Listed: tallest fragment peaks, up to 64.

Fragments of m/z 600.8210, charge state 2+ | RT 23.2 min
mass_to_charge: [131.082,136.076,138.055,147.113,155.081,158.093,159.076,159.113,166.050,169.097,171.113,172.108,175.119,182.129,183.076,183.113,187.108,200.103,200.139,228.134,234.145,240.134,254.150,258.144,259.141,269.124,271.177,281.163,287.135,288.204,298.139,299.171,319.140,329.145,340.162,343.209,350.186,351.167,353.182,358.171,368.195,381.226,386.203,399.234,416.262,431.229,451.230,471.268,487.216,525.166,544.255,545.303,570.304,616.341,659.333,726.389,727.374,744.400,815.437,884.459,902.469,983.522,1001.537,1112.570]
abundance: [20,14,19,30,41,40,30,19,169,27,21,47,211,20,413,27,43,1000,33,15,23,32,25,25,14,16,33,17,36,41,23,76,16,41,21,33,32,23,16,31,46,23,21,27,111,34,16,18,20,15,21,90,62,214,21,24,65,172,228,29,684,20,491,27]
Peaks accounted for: 175.119: y1+, 288.204: y2+, 416.262: y3+, 545.303: y4+, 616.341: y5+, 744.400: y6+, 815.437: y7+, 902.469: y8+, 1001.537: y9+, 200.103: b2+, 299.171: b3+, 386.203: b4+, 158.093: y1-NH3+, 399.234: y3-NH3+, 726.389: y6-H2O+, 727.374: y6-NH3+, 884.459: y8-H2O+, 983.522: y9-H2O+, 1112.570: y10-NH3+, 183.076: b2-NH3+, 281.163: b3-H2O+, 368.195: b4-H2O+, 172.108: a2+, 271.177: a3+, 131.082: int. SA-CO, 159.076: int. SA, 159.113: int. VS-CO, 169.097: int. VS-H2O, 187.108: int. VS, 200.139: int. QV-CO, 228.134: int. QV, 240.134: int. VSA-H2O, 258.144: int. VSA, 269.124: int. SAQ-H2O, 287.135: int. SAQ, 329.145: int. QAE, 358.171: int. SAQA
Leading candidate: AQVSAQAEQLR
Assignment confidence: 0.99
Other contenders: nothing close
Mods: none
Elemental formula: C49H85N17O18
Error: +1.3 ppm
Matched intensity: 85%
Source protein: Apolipoprotein A-IV (APOA4, F6RZ27)
Position in protein: 147-157
Taxon: Equus caballus

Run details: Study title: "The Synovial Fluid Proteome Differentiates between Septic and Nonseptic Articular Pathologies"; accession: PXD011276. The analysed material came from Equus caballus. Experimental condition: material: synovial fluid; health: osteochondrosis; extract: ProteoMiner low-abundance protein enrichment, on-bead tryptic digest. Digestion enzyme: trypsin. MS/MS acquired on Q Exactive.